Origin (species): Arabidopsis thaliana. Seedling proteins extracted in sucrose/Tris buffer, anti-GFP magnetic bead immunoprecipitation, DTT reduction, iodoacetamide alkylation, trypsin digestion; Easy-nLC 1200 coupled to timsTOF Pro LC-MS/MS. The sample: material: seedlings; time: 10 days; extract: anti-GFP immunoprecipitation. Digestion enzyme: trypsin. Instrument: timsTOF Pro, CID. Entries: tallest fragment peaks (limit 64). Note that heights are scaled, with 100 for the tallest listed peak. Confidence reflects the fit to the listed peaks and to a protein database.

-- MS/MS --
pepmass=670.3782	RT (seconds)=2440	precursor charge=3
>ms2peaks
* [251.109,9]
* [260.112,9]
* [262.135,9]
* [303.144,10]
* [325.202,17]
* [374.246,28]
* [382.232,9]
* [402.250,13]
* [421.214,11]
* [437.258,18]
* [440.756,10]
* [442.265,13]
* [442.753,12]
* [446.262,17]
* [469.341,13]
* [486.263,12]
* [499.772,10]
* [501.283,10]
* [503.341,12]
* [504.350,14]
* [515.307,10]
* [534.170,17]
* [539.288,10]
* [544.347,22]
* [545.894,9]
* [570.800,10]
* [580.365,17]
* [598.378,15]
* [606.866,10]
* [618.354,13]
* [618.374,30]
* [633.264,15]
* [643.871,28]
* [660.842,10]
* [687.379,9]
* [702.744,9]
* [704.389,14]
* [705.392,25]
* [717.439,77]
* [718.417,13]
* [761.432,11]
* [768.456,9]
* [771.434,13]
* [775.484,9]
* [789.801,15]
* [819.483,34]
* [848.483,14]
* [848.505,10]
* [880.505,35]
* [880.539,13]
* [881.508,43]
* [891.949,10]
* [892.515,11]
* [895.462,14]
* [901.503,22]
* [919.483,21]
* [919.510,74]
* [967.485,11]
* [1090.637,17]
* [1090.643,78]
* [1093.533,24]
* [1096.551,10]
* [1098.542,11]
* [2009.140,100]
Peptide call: LRNLTYSAPLYVDVTKR (90%)
Modified residues: none | Molecular formula: C91H149N25O26 | Calculated mass: 2008.1106 Da | Error: +1.1 ppm | Share of listed intensity explained: 36% | Observed mass: 2008.113 Da
Ions assigned:
mz,ion
2009.140,precursor
717.439,y6
919.510,b8
880.505,y7
901.503,b8-H2O
580.365,b5-H2O
1090.637,y9
598.378,b5
848.483,b7
618.354,y5
503.341,y4
761.432,b6
440.756,y7^2
499.772,b9-H2O^2
687.379,b12-H2O^2